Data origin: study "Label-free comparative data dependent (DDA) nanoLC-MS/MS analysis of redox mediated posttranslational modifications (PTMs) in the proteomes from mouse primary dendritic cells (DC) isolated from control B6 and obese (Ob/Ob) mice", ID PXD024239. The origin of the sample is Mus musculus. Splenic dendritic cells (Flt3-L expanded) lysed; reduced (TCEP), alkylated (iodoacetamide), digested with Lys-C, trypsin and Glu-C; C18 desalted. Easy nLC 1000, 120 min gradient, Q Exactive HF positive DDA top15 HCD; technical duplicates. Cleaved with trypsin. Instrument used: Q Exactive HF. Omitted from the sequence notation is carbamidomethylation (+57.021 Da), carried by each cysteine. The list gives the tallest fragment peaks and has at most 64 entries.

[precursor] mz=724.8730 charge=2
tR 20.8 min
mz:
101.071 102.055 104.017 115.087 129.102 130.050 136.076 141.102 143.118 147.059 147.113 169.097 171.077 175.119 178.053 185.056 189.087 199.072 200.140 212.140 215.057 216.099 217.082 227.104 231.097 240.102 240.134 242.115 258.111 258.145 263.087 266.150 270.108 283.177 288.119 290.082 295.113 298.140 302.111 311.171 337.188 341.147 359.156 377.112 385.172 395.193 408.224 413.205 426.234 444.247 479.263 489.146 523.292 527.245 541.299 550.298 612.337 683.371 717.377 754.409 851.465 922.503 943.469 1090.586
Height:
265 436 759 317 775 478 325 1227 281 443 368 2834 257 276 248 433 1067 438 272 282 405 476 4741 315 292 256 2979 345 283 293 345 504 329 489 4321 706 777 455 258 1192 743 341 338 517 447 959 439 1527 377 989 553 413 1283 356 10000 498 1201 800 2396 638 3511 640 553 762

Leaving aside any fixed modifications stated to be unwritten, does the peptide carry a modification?
Negative.

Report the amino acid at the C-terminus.
The residue is lysine (K).

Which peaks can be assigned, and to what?
147.113 (y1 +K) | 444.247 (y4 +PAE) | 541.299 (y5 +P) | 612.337 (y6 +A) | 683.371 (y7 +A) | 754.409 (y8 +A) | 851.465 (y9 +P) | 426.234 (y9 2+) | 922.503 (y10 +A) | 1090.586 (y12 +PA) | 217.082 (b2 +SE) | 288.119 (b3 +A) | 359.156 (b4 +A) | 527.245 (b6 +PA) | 129.102 (y1-H2O) | 258.145 (y2-H2O) | 523.292 (y5-H2O) | 199.072 (b2-H2O) | 270.108 (b3-H2O) | 341.147 (b4-H2O) | 189.087 (a2) | 141.102 (AP-CO internal) | 169.097 (AP internal) | 240.134 (AAP internal) | 266.150 (APP internal) | 298.140 (PAE internal) | 311.171 (AAPA internal) | 337.188 (PAAP internal) | 395.193 (PPAE internal) | 408.224 (PAAPA internal) | 479.263 (PAAPAA internal) | 102.055 (E immonium)

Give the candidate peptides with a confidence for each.
  SEAAPAAPAAAPPAEK: 0.99

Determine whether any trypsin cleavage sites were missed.
No site was missed.

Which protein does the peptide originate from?
Histone H1.2 (H1-2, P15864), residues 2 to 17.